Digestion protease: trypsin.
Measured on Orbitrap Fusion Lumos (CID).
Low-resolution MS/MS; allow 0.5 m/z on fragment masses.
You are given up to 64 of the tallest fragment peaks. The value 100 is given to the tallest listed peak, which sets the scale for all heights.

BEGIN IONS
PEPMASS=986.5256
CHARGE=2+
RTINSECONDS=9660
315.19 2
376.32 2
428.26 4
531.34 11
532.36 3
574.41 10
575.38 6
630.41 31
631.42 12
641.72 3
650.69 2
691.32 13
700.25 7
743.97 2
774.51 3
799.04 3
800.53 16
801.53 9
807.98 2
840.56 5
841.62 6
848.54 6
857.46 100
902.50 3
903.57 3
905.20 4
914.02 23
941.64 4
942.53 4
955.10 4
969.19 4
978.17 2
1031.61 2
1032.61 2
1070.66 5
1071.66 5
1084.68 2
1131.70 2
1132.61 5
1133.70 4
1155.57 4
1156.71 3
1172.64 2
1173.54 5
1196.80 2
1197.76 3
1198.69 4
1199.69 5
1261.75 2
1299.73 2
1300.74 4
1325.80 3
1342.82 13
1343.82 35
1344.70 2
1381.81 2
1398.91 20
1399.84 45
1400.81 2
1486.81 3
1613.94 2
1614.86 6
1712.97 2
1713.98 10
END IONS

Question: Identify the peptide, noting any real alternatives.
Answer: [+229.1629]-GEDVPLTEQTVSQVLQ (prob. 0.99)

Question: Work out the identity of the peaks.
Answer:
* 531.34 = b3+
* 532.36 = b3+ 13C
* 574.41 = y5+
* 630.41 = b4+
* 631.42 = b4+ 13C
* 774.51 = y7+
* 840.56 = b6+
* 902.50 = y8+
* 941.64 = b7+
* 1031.61 = y9+
* 1070.66 = b8+
* 1132.61 = y10+
* 1133.70 = y10+ 13C
* 1198.69 = b9+
* 1299.73 = b10+
* 1325.80 = y12-NH3+
* 1342.82 = y12+
* 1381.81 = b11-NH3+
* 1398.91 = b11+
* 1613.94 = b13+
* 1712.97 = b14+

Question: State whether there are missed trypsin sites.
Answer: No, none.

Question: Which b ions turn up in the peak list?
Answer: b3, b4, b6, b7, b8, b9, b10, b11, b13 and b14.

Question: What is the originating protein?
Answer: Coatomer subunit zeta-1 (COPZ1, P61923), residues 150 to 165.

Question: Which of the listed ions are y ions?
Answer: y5, y7, y8, y9, y10 and y12.